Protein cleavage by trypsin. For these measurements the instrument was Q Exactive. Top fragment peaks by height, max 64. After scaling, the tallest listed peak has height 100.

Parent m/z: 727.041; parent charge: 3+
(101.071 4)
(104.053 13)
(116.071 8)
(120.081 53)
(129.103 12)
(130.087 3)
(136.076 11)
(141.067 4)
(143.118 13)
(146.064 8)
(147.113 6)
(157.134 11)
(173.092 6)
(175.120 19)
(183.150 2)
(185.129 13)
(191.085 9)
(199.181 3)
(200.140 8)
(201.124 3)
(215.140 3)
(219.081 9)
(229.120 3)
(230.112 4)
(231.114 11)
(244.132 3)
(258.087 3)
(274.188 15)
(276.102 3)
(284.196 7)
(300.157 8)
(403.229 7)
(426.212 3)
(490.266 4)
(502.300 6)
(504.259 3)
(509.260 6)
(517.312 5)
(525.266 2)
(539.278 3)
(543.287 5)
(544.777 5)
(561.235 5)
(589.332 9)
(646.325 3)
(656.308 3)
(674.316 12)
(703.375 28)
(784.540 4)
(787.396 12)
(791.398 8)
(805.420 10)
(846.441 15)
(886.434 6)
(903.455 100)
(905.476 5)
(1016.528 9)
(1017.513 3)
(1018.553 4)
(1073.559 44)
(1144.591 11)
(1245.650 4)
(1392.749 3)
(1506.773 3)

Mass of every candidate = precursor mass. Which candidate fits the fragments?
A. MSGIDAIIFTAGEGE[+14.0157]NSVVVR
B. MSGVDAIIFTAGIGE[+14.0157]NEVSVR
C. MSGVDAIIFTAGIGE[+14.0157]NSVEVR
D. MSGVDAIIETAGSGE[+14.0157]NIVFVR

Choose C, MSGVDAIIFTAGIGE[+14.0157]NSVEVR. For the b and y ions, the match counts are 4 for A, 15 for B, 17 for C and 7 for D.

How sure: 90%
Ions assigned:
- imm. M, 104.053
- imm. F, 120.081
- int. AI-28, 157.134
- int. TA, 173.092
- y1, 175.120
- int. AI, 185.129
- a2, 191.085
- int. VE-28, 201.124
- b2, 219.081
- int. VE, 229.120
- int. TAG, 230.112
- int. SGV, 244.132
- b3-18, 258.087
- y2, 274.188
- b3, 276.102
- int. DAI, 300.157
- y3, 403.229
- y4, 502.300
- b6, 561.235
- y5, 589.332
- a7, 646.325
- b7-18, 656.308
- b7, 674.316
- y6, 703.375
- b8, 787.396
- y7, 846.441
- y8-17, 886.434
- y8, 903.455
- y9, 1016.528
- b10-18, 1017.513
- y10, 1073.559
- y11, 1144.591
- y12, 1245.650